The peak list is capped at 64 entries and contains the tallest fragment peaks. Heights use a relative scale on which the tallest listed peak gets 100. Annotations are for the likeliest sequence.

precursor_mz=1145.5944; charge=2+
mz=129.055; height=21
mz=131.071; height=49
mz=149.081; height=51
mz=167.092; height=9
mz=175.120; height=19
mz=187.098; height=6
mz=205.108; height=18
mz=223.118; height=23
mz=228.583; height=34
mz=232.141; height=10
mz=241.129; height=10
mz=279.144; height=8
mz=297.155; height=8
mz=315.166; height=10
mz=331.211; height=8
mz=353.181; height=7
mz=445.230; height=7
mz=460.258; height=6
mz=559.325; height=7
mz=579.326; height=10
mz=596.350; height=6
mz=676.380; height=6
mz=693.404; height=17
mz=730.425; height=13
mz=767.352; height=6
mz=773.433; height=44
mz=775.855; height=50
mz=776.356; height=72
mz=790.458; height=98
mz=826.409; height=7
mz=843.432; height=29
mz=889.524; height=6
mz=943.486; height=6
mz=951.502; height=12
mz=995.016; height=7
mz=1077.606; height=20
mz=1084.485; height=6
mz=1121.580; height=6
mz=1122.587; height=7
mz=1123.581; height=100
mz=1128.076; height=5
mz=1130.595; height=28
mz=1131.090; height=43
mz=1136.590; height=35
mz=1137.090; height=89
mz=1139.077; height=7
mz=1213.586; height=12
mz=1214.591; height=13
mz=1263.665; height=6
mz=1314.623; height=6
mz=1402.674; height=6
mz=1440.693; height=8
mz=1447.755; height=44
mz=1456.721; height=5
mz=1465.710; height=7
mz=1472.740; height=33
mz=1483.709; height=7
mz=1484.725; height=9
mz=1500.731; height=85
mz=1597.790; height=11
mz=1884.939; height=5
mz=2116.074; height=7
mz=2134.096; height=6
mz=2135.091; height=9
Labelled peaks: 175.120: y1 +R; 232.141: y2 +G; 331.211: y3 +V; 596.350: y6 +PPA; 693.404: y7 +P; 790.458: y8 +P; 889.524: y9 +V; 1077.606: y11 +TS; 1263.665: y13 +GE; 1447.755: y15 +PS; 951.502: y19++; 995.016: y20++ +S; 843.432: b8; 1213.586: b12; 1314.623: b13 +T; 1500.731: b15 +SV; 1597.790: b16 +P; 2116.074: b22; 579.326: y6-NH3; 676.380: y7-NH3; 773.433: y8-NH3; 1884.939: y19-NH3; 826.409: b8-NH3; 1483.709: b15-NH3; 1472.740: a15; 1136.590: parent-H2O++; 1137.090: parent-NH3++; 460.258: internal PPPPA; 559.325: internal PPPPAV; 1214.591: b12 iso1
Proposed peptides:
1. TLSSPSNRPSGETSVPPPPAVGR | near certain
Mods: none; Monoisotopic mass: 2289.1713 Da; Precursor error: +1.3 ppm; Intensity explained: 50%; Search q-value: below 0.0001; Protein: Ataxin-2-like protein (ATXN2L, Q8WWM7); Species: Homo sapiens; Precursor neutral mass: 2289.174 Da; Residues the ladder does not order: T1-S3, P5-R8, P9-S10, G11-E12, P18-A20

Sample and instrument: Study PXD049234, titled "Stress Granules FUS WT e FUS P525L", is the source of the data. Source species: Homo sapiens. The study characterises the protein content of stress granules in a neural human cell model carrying wild-type FUS or the ALS-linked FUS P525L mutant. Stress granules induced by arsenite were immunoprecipitated through GFP-tagged G3BP1, with beads-only controls, in triplicate. Experimental condition: material: stress granule immunoprecipitate; genotype: FUS wild type; treatment: anti-GFP pull-down (GFP-G3BP1); stress: sodium arsenite 0.5 mM. The protease used was trypsin. Acquisition details: instrument Orbitrap Exploris 480, fragmentation HCD.